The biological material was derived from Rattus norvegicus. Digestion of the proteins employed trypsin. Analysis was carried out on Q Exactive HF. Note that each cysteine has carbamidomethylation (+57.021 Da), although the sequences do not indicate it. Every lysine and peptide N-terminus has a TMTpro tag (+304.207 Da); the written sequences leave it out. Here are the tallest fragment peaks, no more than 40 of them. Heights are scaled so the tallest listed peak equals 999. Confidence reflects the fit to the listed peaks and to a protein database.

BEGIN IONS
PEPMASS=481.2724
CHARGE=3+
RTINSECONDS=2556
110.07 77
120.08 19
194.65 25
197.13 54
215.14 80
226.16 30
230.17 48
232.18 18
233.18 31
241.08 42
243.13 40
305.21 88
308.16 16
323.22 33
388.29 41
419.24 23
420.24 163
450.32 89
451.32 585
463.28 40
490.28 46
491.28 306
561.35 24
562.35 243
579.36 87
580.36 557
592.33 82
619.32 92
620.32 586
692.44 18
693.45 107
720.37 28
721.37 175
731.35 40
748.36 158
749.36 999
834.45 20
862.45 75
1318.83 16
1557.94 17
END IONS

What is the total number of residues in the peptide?
Its length is 7 residues.

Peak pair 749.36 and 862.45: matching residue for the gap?
Taking the difference yields 113.09, in agreement with leucine or isoleucine (L/I), residue mass 113.08.

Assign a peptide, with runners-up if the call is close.
* DAEELEK | near certain, 99%

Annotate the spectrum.
215.14 (int(EL-CO)) | 226.16 (y1 2+) | 243.13 (int(EL)) | 305.21 (tag ion) | 420.24 (b1) | 451.32 (y1) | 463.28 (a2) | 491.28 (b2) | 562.35 (y2-H2O) | 580.36 (y2) | 592.33 (a3) | 620.32 (b3) | 693.45 (y3) | 721.37 (a4) | 731.35 (b4-H2O) | 749.36 (b4) | 834.45 (a5) | 862.45 (b5)

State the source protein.
Spectrin alpha chain, non-erythrocytic 1 (Sptan1, P16086), residues 52 to 58; the same sequence is also encoded elsewhere (other genes: 2).

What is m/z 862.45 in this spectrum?
You are looking at b5 at m/z 862.45, which corresponds to the first 5 residues (DAEEL), charge 1+.

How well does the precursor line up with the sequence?
The theoretical m/z is 481.2725, which gives an error of -0.2 ppm.